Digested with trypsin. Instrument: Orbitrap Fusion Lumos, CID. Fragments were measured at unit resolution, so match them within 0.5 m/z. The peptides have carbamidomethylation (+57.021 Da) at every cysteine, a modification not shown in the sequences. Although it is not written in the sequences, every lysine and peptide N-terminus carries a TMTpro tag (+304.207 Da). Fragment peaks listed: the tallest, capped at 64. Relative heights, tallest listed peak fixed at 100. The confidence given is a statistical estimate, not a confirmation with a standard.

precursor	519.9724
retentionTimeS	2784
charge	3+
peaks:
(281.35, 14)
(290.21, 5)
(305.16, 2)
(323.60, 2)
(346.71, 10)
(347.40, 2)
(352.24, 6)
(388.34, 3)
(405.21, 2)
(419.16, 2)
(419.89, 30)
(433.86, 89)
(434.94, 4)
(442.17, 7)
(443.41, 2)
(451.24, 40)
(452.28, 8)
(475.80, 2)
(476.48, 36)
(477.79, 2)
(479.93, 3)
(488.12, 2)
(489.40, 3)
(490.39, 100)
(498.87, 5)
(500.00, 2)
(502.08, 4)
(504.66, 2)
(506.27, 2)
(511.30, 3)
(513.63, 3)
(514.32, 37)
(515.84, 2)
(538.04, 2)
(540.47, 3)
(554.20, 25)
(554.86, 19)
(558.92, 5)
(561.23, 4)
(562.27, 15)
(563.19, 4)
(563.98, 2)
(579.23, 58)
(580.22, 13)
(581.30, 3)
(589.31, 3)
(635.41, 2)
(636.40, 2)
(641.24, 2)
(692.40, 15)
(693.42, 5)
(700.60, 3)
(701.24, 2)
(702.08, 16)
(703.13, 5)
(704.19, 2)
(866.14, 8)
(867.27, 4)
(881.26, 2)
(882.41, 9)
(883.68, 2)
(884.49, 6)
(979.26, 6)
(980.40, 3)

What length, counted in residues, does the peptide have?
Residue count: 8.

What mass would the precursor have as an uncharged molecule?
That works out to 1556.895 Da: (m/z − 1.00728) × 3.

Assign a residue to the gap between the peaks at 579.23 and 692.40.
Observed 113.17, residue mass 113.08, matched to leucine or isoleucine (L/I).

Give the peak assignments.
451.24: y1
579.23: y2
692.40: y3
346.71: y3²⁺
558.92: y7²⁺
442.17: b1
589.31: b2
352.24: b4²⁺
433.86: b5²⁺
979.26: b6
490.39: b6²⁺
554.20: b7²⁺
562.27: y2-NH3
419.89: y4-NH3²⁺
452.28: y1 13C
563.19: y2-NH3 13C
580.22: y2 13C
693.42: y3 13C
980.40: b6 13C

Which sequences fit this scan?
HFGGYIQK, probability 99%

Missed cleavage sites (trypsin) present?
No missed cleavages.